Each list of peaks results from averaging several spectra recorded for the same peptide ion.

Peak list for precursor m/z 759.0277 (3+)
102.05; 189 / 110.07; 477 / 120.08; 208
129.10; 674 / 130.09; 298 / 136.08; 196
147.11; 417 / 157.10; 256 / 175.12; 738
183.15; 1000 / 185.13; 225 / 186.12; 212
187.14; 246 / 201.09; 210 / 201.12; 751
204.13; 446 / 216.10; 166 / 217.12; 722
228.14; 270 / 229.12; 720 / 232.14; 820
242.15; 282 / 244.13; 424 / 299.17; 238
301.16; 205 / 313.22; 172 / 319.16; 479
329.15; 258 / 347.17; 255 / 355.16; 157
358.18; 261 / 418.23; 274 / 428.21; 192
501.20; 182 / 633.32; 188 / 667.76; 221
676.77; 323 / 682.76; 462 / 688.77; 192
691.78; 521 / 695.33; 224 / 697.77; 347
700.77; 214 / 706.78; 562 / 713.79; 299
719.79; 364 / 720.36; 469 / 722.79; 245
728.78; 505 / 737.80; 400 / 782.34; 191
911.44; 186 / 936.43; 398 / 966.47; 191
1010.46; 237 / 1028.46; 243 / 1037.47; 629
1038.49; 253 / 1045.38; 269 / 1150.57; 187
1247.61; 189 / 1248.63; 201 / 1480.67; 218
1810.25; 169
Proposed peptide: VEN[Deamidated]KNPGNSSPITSESNTVDGK, 55%; alternatively VENKNPGN[Deamidated]SSPITSESNTVDGK, 25%; alternatively VENKN[Deamidated]PGNSSPITSESNTVDGK, 20%
The site of the modification is ambiguous.
From protein: Colicin I receptor (cirA, P17315)
Location: 299-320
Peaks accounted for (top candidate): 201.12 a2; 229.12 b2; 129.10 y1-H2O; 1037.47 y10; 319.16 y3; 204.13 y2; 147.11 y1; 936.43 y9; 130.09 y1-NH3; 418.23 y4; 358.18 int. N[Deamidated]KN; 1038.49 y10 iso1; 1028.46 b10; 1010.46 b10-H2O; 186.12 y2-H2O; 966.47 y19(2+); 1247.61 y12; 102.05 imm E; 633.32 y6; 1150.57 y11

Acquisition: Sample from Escherichia coli. How were the ions fragmented? By HCD.